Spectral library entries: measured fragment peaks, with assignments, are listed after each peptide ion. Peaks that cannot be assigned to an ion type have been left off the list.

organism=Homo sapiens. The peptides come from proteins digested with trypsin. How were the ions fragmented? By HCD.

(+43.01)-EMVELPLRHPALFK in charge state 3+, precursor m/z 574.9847
102.055|45 "imm(E)",
104.053|19 "imm(M)",
110.071|8 "imm(H)",
120.081|22 "imm(F)",
129.102|23 "y1-H2O+",
130.086|12 "y1-NH3+",
145.060|45 "a1+",
147.112|29 "y1+",
173.055|100 "b1+",
203.121|12 "int MV-CO",
229.117|15 "int VE",
231.116|7 "int MV",
294.180|19 "y2+",
304.096|20 "b2+",
360.157|9 "int MVE",
407.265|7 "y3+",
539.829|42 "y9++",
596.371|36 "y10++",
651.887|10 "y11-H2O++",
660.892|59 "y11++",
710.426|57 "y12++",
775.945|39 "y13++",
1078.655|14 "y9+"
P(correct): 0.99

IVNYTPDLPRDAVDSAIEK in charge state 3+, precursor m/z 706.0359
102.055|7 "imm(E)",
129.102|43 "y1-H2O+",
130.086|21 "y1-NH3+",
136.076|20 "imm(Y)",
147.113|30 "y1+",
185.165|100 "a2+",
213.087|7 "int PD",
213.160|38 "b2+",
214.119|13 "int VN",
250.118|25 "int NY-CO",
258.145|34 "y2-H2O+",
265.118|6 "int YT",
276.155|26 "y2+",
278.113|28 "int NY",
327.203|17 "b3+",
361.150|5 "int NYT-H2O",
379.160|13 "int NYT",
389.239|13 "y3+",
460.278|4 "y4+",
547.308|16 "y5+",
654.315|4 "int PRDAVD",
657.357|19 "y12++",
662.331|4 "y6+",
763.395|29 "y14++",
813.918|18 "y15++",
895.450|8 "y16++",
943.962|5 "y17-NH3++",
952.472|15 "y17++",
1200.616|4 "y11+",
1525.784|8 "y14+"
P(correct): 0.99